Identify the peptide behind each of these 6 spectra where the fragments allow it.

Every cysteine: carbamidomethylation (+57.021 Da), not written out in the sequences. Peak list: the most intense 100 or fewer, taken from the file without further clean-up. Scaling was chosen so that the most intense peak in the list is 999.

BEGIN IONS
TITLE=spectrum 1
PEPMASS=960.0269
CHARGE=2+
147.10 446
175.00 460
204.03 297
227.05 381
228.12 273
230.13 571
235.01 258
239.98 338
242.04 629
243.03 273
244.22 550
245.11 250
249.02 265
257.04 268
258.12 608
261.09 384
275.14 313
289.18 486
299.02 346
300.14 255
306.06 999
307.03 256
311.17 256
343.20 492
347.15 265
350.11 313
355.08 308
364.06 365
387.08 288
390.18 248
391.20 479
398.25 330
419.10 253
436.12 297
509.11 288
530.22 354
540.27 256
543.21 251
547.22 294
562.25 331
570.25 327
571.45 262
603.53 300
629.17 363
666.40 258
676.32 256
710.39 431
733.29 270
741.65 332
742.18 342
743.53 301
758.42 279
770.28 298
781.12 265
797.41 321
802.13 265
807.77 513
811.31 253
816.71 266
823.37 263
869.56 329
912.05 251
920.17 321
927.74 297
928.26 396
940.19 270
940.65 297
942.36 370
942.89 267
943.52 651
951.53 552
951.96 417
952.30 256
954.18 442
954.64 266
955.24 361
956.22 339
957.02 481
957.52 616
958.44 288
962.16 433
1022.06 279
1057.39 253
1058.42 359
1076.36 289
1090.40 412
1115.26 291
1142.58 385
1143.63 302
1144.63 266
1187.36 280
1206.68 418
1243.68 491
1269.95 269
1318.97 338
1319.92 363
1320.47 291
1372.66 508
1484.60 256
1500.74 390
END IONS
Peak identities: y1 = 147.10; y2 = 275.14; y8 = 957.52; y9(2+) = 543.21; y10 = 1142.58; y11 = 1243.68; y12 = 1372.66; y13 = 1500.74; b3 = 306.06; b4 = 419.10; b5 = 547.22; b6 = 676.32; y2-H2O = 257.04; a4 = 391.20; b5-NH3 or b10(2+) = 530.22; y8 iso1 = 958.44; y10 iso1 = 1143.63
Peptide: AAYLQETGKPLDE[Methyl]TLKK
Probability: 0.35
Alternatives: AAYLQETGK[Methyl]PLDETLKK [0.30]; AAYLQETGKPLD[Methyl]ETLKK [0.10]; another sequence or form [0.25]

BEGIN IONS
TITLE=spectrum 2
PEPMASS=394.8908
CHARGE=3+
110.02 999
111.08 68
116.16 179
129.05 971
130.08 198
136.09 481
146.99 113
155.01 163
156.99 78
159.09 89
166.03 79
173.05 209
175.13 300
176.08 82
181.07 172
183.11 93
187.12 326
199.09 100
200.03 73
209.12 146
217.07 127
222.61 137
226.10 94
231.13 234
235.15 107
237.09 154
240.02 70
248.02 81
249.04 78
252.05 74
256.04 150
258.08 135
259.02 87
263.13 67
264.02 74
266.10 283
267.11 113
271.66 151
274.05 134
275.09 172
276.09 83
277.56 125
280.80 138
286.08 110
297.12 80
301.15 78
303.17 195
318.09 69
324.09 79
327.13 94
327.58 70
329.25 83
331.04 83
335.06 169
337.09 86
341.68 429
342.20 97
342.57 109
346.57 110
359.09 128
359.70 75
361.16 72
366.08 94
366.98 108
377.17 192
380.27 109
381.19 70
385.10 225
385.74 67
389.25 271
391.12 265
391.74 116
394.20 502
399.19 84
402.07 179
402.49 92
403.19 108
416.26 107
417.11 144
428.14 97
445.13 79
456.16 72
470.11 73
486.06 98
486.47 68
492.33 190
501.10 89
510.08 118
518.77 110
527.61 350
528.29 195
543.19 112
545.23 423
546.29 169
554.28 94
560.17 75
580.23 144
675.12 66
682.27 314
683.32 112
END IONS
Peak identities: y1 = 146.99; y2 = 303.17; y4 = 545.23; y5 = 682.27; y5(2+) = 341.68; y8(2+) = 492.33; y9(2+) = 527.61; b4 = 402.07; b5 = 501.10; y1-H2O = 129.05; y2-NH3 = 286.08; b4-NH3 or y3-NH3 = 385.10; b7(2+) or y6(2+) = 391.12; b9(2+) or y9-H2O(2+) = 518.77; imm. H = 110.02; y4 iso1 = 546.29; y5 iso1 = 683.32
Peptide: KASDVHE[Methyl]VRK
Probability: 0.60
Alternatives: KASDVHEVR[Methyl]K [0.20]; another sequence or form [0.20]
Protein: Pyruvate kinase PKM (PKM, P14618)
Organism: Homo sapiens

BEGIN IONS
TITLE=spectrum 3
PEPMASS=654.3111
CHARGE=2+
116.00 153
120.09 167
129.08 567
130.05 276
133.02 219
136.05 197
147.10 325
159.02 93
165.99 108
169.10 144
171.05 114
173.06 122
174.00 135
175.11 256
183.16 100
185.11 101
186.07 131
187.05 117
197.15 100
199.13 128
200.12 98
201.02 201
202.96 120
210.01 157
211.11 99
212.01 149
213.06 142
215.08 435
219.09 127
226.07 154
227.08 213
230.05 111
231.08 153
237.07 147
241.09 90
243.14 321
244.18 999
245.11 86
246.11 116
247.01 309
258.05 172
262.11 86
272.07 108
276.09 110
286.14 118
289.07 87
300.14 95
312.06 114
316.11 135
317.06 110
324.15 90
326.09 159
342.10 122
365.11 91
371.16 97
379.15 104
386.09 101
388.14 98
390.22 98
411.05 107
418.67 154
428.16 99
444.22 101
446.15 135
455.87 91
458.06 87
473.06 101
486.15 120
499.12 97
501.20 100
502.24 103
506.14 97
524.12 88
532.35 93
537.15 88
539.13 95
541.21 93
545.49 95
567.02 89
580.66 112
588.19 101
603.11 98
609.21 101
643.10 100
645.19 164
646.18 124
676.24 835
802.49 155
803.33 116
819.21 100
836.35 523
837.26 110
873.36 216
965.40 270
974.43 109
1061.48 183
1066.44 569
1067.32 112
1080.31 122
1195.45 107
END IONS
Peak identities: y1 = 147.10; y2 = 246.11; y4 = 446.15; y7 = 802.49; y8 = 873.36; y9 = 974.43; y10 = 1061.48; b2 = 247.01; b5 = 506.14; y1-H2O = 129.08; y3-NH3 = 300.14; b3-H2O = 316.11; a2 = 219.09; y4-H2O or y8-H2O(2+) = 428.16; p-H2O(2+) = 645.19
Peptide: MDSTANE[Methyl]VEAVK
Probability: 0.40
Alternatives: another sequence or form [0.60]

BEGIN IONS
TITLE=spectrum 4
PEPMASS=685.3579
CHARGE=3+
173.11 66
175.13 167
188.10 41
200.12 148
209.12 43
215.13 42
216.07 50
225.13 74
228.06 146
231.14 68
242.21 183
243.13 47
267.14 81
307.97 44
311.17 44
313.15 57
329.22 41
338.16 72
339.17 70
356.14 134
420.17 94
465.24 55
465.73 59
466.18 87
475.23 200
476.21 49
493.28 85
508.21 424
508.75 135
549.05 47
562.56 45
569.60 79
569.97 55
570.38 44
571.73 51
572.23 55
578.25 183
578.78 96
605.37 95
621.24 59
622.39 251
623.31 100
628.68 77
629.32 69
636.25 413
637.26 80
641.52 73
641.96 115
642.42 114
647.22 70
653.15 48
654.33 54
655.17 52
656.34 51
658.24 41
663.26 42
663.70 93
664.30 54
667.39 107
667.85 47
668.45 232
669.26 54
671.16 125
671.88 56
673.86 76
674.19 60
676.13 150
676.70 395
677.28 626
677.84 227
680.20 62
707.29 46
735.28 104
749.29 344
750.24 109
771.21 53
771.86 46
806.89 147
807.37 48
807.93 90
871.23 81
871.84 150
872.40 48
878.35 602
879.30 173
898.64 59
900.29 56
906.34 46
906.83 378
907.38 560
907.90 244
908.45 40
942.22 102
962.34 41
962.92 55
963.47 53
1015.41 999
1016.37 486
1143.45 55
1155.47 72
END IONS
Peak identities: y1 = 175.13; y9(2+) = 578.25; y13(2+) = 806.89; y14(2+) = 871.84; y15(2+) = 907.38; y15(3+) = 605.37; b2 = 242.21; b3 = 313.15; b12(2+) = 676.70; b2-NH3 = 225.13; b12-H2O(2+) = 667.39; b6 or y10(2+) = 642.42
Peptide: LQAEAEEQKRPAE[Methyl]EQKR
Probability: 0.15
Alternatives: LQAEAEEQKRPAEE[Methyl]QKR [0.15]; another sequence or form [0.70]

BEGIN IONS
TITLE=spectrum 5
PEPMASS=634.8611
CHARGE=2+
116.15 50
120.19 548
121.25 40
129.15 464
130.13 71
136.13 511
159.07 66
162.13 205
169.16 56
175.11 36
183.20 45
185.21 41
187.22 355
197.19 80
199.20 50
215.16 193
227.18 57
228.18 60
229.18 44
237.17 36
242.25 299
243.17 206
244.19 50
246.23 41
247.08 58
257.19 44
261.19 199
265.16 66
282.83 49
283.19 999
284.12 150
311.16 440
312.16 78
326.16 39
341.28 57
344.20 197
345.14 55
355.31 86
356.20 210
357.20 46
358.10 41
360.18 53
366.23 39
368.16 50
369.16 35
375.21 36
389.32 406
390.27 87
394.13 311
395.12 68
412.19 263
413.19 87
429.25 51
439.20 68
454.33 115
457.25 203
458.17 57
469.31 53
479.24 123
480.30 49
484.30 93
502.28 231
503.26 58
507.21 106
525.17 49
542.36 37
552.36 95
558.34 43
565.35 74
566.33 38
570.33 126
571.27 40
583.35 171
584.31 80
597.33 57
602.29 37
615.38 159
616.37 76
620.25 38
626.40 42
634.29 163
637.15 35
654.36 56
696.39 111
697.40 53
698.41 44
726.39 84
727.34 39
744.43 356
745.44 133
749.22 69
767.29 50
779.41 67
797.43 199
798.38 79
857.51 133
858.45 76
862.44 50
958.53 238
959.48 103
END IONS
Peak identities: y1 = 162.13; y2 = 261.19; y3 = 389.32; y4 = 502.28; y5 = 615.38; y6 = 744.43; y7 = 857.51; y8 = 958.53; b2 = 311.16; b3 = 412.19; b5 = 654.36; y4-H2O = 484.30; b3-H2O = 394.13; b4-H2O = 507.21; b7-H2O = 862.44; a2 = 283.19; imm. Y = 136.13; y3 iso1 = 390.27; b3-H2O iso1 = 395.12; b3 iso1 = 413.19; y4 iso1 = 503.26; y5 iso1 = 616.37; y6 iso1 = 745.44; y7 iso1 = 858.45; y8 iso1 = 959.48
Peptide: FYTIEILKVE[Methyl]
Probability: 0.90
Molecular formula: C62H97N11O17
Error: +1.0 ppm
Protein: Prolactin-inducible protein (PIP, P12273)
Organism: Homo sapiens
Order taken from the database: F1-Y2

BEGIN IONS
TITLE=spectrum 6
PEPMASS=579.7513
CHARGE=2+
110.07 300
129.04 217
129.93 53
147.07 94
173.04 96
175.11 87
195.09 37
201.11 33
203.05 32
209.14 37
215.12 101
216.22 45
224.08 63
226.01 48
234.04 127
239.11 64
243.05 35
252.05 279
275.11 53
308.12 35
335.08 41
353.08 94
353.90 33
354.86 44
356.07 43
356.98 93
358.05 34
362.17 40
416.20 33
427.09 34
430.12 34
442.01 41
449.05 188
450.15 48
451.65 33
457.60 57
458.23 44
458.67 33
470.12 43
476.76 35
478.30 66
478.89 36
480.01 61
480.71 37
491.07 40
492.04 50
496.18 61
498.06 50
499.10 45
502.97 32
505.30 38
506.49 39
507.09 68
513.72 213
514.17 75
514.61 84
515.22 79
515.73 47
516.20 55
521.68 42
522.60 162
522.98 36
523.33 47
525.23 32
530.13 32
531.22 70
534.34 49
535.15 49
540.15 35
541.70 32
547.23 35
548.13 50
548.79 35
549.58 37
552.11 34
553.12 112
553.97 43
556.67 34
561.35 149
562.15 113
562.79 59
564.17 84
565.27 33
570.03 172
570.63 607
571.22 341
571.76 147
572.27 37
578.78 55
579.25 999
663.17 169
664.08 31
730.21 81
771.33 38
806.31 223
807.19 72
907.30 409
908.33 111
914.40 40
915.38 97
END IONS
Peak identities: y1 = 175.11; y3 = 449.05; y4 = 564.17; y5 = 663.17; y6 = 806.31; y7 = 907.30; b3 = 252.05; b4 = 353.08; b5 = 496.18; b3-H2O = 234.04; a3 = 224.08; p-H2O(2+) = 570.63; imm. H = 110.07; b4 iso1 = 353.90; y3 iso1 = 450.15; y4 iso1 = 565.27; y5 iso1 = 664.08; y7 iso1 = 908.33
Peptide: GGHTE[Methyl]VDNCR
Probability: 0.90
Molecular formula: C44H71N17O18S
Error: -0.3 ppm
Order taken from the database: G1-H3, N8-C9

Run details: Sample source (organism): Homo sapiens. Digestion protease: trypsin. Fragment m/z values are accurate only to about 0.5.